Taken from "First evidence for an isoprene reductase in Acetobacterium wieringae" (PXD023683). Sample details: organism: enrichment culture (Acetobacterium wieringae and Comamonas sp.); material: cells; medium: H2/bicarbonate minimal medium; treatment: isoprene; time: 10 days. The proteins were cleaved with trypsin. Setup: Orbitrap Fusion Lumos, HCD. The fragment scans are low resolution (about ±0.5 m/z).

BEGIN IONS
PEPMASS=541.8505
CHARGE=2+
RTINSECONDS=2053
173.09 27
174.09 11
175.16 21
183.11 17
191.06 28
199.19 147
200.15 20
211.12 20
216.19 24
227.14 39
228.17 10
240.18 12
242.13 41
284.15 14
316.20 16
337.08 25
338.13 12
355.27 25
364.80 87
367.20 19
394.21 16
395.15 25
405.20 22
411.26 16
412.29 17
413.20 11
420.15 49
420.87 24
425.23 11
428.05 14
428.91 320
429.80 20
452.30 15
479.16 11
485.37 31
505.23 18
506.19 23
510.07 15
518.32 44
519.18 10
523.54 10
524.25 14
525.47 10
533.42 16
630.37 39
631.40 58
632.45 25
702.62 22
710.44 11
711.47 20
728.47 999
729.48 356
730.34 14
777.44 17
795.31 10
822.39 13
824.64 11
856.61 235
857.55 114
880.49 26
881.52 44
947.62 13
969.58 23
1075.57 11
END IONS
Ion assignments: 175.16 [y1], 405.20 [y3], 518.32 [y4], 631.40 [y5], 728.47 [y6], 364.80 [y6^2+], 856.61 [y7], 428.91 [y7^2+], 969.58 [y8], 485.37 [y8^2+], 227.14 [b2], 355.27 [b3], 199.19 [a2], 519.18 [y4 iso1], 632.45 [y5 iso1], 729.48 [y6 iso1], 857.55 [y7 iso1]
ID: IIKPIITER (confident)
Elemental formula: C50H91N13O13; Calculated mass: 1081.6859 Da; Explained intensity: 74%; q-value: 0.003; Measured neutral mass: 1081.686 Da